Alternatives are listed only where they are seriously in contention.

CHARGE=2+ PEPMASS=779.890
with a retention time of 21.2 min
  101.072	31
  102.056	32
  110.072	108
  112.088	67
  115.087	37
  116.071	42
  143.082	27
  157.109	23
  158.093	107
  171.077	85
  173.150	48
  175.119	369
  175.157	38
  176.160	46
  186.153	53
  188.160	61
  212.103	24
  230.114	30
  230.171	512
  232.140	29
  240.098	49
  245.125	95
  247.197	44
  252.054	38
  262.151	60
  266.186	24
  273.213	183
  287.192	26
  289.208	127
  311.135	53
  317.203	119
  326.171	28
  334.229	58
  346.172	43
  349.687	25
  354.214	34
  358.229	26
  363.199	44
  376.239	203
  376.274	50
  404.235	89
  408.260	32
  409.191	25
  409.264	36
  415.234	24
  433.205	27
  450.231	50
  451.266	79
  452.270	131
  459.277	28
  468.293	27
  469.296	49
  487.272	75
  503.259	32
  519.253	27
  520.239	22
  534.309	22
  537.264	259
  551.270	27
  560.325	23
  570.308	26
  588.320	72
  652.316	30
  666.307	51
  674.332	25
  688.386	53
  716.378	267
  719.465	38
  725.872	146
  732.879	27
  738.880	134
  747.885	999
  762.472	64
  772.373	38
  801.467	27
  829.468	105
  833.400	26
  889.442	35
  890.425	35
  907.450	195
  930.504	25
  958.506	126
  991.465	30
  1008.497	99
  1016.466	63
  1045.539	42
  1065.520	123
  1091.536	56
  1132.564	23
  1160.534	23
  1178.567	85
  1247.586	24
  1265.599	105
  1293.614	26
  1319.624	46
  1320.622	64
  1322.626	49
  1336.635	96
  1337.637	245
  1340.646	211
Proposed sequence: (tmt)-SSM(ox)TQLESSTSR
Chance of being right: 0.90
Chemical formula: C58[13C]4H108N17[15N]O26S
Monoisotopic mass: 1557.7507 Da
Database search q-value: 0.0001
Source protein: Titin (Ttn, A2ASS6)
Residues: 35096-35107
Protein's organism: Mus musculus
Precursor neutral mass: 1557.765 Da
Order taken from the database: Q5-L6
What each peak is:
immonium Q	101.072
immonium E	102.056
immonium R-NH3	112.088
y(1)-H2O	157.109
y(1)-NH3	158.093
y(1)	175.119
tag ion	230.171
y(2)-NH3	245.125
y(2)	262.151
a(1)	289.208
b(1)	317.203
y(3)-NH3	346.172
y(3)	363.199
a(2)	376.239
b(2)	404.235
y(4)-NH3	433.205
y(4)	450.231
b(3)-CH4SO	487.272
y(5)-H2O	519.253
y(5)-NH3	520.239
y(5)	537.264
b(3)	551.270
b(4)-CH4SO	588.320
b(4)	652.316
y(6)	666.307
b(5)-CH4SO	716.378
parent-CH4SO++	747.885
b(6)-CH4SO	829.468
y(8)-H2O	889.442
y(8)-NH3	890.425
y(8)	907.450
b(7)-CH4SO	958.506
y(9)-NH3	991.465
y(9)	1008.497
b(8)-CH4SO	1045.539
y(10)-CH4SO	1091.536
b(9)-CH4SO	1132.564
b(9)-H2O	1178.567

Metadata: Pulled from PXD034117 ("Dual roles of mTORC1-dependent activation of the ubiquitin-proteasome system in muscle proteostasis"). The sample under study is from Mus musculus. Conditions of this sample: material: skeletal muscle. Proteolysis: trypsin. Run on Q Exactive HF.